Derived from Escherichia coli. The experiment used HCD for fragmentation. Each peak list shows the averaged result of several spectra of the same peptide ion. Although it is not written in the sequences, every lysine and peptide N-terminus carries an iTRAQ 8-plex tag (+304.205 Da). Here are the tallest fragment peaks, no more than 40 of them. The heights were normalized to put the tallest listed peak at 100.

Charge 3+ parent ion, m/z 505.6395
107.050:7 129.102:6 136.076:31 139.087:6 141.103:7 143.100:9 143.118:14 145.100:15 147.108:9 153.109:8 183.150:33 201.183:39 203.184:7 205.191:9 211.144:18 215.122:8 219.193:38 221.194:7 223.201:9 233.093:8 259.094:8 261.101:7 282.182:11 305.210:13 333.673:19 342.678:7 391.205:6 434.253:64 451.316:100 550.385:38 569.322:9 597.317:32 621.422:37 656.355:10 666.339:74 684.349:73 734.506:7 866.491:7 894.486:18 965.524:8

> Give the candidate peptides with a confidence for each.
EYSPLAVK (0.99)

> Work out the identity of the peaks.
immonium Y at 136.08, internal-PL-CO at 183.15, internal-PL at 211.14, internal-PLA at 282.18, cleaved tag at 305.21, b1+ at 434.25, y1+ at 451.32, y2+ at 550.39, a2+ at 569.32, b2+ at 597.32, y3+ at 621.42, a3+ at 656.36, b3-H2O+ at 666.34, b3+ at 684.35, y4+ at 734.51, a5+ at 866.49, b5+ at 894.49, b6+ at 965.52

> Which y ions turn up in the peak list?
y1, y2, y3 and y4.

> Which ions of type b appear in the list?
b1, b2, b3, b5 and b6.

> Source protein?
Aspartate ammonia-lyase (aspA, P0AC38), residues 244 to 251.

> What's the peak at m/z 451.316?
The peak at m/z 451.316 is the ion y1+, which here means the last residue (K), charge 1+.